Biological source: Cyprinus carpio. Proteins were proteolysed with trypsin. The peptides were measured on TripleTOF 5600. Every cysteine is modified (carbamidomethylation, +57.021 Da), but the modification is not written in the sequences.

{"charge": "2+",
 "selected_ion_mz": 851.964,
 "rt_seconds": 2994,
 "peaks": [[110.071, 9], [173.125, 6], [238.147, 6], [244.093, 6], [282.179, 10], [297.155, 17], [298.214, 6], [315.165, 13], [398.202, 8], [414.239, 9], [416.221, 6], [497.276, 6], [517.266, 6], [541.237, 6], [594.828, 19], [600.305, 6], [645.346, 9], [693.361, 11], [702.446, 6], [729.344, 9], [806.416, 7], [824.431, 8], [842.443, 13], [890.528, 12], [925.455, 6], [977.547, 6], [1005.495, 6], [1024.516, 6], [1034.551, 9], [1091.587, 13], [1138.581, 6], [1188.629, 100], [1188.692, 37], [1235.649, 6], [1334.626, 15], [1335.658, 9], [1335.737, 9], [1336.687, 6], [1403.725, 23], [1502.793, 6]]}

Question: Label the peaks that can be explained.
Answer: {"y6+": 702.446, "y8+ +ST": 890.528, "y9+ +S": 977.547, "y10+ +G": 1034.551, "y11+ +G": 1091.587, "y12+ +P": 1188.629, "y12++": 594.828, "y13++ +T": 645.346, "y14+ +N": 1403.725, "y15+ +V": 1502.793, "b4+": 414.239, "y14-H2O++": 693.361, "b3-H2O+": 282.179, "b5-H2O+": 497.276, "a2+": 173.125, "internal-TVN-H2O": 297.155, "internal-TVN": 315.165}

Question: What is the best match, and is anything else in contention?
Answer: {"VTVNTPGGSSTLEITVK": "99%"}

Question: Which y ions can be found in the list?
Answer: y6, y8, y9, y10, y11, y12, y13, y14 and y15.

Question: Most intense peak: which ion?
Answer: The identity of the m/z 1188.629 peak is y12+: the last 12 residues (PGGSSTLEITVK), charge 1+.

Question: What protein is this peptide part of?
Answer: Uncharacterized protein (A0A8C1WN05), residues 416 to 432 (other genes whose proteins hold it: 11).

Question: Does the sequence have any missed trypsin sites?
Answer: Count: 0.